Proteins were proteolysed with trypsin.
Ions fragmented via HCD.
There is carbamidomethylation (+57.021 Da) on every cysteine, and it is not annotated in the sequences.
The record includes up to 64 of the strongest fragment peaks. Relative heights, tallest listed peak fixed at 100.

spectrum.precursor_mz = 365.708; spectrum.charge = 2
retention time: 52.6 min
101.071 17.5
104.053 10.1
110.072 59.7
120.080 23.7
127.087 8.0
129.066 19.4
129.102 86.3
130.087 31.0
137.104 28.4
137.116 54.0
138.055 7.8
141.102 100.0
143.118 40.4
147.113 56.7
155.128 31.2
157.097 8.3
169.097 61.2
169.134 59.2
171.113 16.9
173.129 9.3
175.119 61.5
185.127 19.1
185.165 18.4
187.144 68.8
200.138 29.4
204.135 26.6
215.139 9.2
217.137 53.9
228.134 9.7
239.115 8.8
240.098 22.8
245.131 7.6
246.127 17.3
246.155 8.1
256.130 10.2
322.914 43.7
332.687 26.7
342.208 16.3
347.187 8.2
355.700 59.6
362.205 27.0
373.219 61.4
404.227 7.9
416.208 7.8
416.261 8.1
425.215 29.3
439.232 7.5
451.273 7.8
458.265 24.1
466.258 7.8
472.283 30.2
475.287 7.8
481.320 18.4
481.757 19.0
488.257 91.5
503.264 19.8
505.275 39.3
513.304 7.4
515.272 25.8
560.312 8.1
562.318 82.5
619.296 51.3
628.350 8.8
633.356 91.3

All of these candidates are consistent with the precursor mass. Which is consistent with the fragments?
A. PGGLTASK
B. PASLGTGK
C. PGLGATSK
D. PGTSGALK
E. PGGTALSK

Candidate B: PASLGTGK. Totals of matched b and y ions: 2 for A, 8 for B, 2 for C, 4 for D and 2 for E.

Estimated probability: 99%
Fragment ions:
147.11 y1
204.14 y2
362.21 y4
475.29 y5
562.32 y6
633.36 y7
169.10 b2
256.13 b3
129.10 y1-H2O
130.09 y1-NH3
458.27 y5-NH3
141.10 a2
228.13 a3